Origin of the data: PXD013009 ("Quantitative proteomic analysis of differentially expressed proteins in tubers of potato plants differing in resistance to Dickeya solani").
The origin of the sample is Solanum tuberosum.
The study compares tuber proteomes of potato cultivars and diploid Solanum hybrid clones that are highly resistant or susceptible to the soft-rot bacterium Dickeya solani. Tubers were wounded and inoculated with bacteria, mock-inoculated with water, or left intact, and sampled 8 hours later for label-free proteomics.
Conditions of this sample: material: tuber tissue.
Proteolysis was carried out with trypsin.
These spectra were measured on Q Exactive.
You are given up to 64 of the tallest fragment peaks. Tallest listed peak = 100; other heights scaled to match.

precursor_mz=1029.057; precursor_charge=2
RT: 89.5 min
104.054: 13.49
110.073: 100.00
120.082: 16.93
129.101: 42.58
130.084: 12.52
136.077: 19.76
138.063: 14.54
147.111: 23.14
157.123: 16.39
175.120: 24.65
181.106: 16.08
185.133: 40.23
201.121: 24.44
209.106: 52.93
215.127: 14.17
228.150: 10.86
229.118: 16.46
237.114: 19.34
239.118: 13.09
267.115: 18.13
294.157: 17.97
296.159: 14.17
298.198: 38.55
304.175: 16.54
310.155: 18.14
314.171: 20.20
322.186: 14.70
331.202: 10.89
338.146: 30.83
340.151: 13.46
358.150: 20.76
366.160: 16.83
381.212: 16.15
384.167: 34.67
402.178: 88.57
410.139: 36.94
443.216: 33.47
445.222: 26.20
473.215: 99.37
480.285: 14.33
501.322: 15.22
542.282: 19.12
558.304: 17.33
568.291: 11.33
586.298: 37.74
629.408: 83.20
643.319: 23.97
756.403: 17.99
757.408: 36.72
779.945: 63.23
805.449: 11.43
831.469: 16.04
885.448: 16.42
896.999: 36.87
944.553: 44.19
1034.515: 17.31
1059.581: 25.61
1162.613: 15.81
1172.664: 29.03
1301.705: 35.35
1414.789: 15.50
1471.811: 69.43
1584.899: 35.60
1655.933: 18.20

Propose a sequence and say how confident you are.
YTHALGLELDLSDKGLGVR
Assignment confidence: 99%
Alternatives: nothing close

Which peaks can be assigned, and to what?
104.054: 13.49 unassigned
110.073: 100.00 immonium H
120.082: 16.93 unassigned
129.101: 42.58 unassigned
130.084: 12.52 unassigned
136.077: 19.76 immonium Y
138.063: 14.54 unassigned
147.111: 23.14 unassigned
157.123: 16.39 unassigned
175.120: 24.65 y(1)
181.106: 16.08 unassigned
185.133: 40.23 unassigned
201.121: 24.44 unassigned
209.106: 52.93 internal-HA
215.127: 14.17 unassigned
228.150: 10.86 unassigned
229.118: 16.46 internal-LD
237.114: 19.34 unassigned
239.118: 13.09 unassigned
267.115: 18.13 unassigned
294.157: 17.97 unassigned
296.159: 14.17 unassigned
298.198: 38.55 unassigned
304.175: 16.54 unassigned
310.155: 18.14 unassigned
314.171: 20.20 unassigned
322.186: 14.70 internal-HAL
331.202: 10.89 unassigned
338.146: 30.83 unassigned
340.151: 13.46 unassigned
358.150: 20.76 unassigned
366.160: 16.83 unassigned
381.212: 16.15 unassigned
384.167: 34.67 b(3)-H2O
402.178: 88.57 b(3)
410.139: 36.94 unassigned
443.216: 33.47 unassigned
445.222: 26.20 a(4)
473.215: 99.37 b(4)
480.285: 14.33 unassigned
501.322: 15.22 unassigned
542.282: 19.12 unassigned
558.304: 17.33 a(5)
568.291: 11.33 b(5)-H2O
586.298: 37.74 b(5)
629.408: 83.20 y(6)
643.319: 23.97 b(6)
756.403: 17.99 b(7)
757.408: 36.72 unassigned
779.945: 63.23 unassigned
805.449: 11.43 unassigned
831.469: 16.04 y(8)
885.448: 16.42 b(8)
896.999: 36.87 y(17)++
944.553: 44.19 y(9)
1034.515: 17.31 unassigned
1059.581: 25.61 y(10)
1162.613: 15.81 unassigned
1172.664: 29.03 y(11)
1301.705: 35.35 y(12)
1414.789: 15.50 y(13)
1471.811: 69.43 y(14)
1584.899: 35.60 y(15)
1655.933: 18.20 y(16)

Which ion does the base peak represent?
The annotation at m/z 110.073 is immonium H, which stands for the immonium ion of histidine.

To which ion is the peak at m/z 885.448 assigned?
You are looking at b(8) at m/z 885.448, which corresponds to the first 8 residues (YTHALGLE), charge 1+.

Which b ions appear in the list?
b3, b4, b5, b6, b7 and b8.

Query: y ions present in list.
y1, y6, y8, y9, y10, y11, y12, y13, y14, y15, y16 and y17.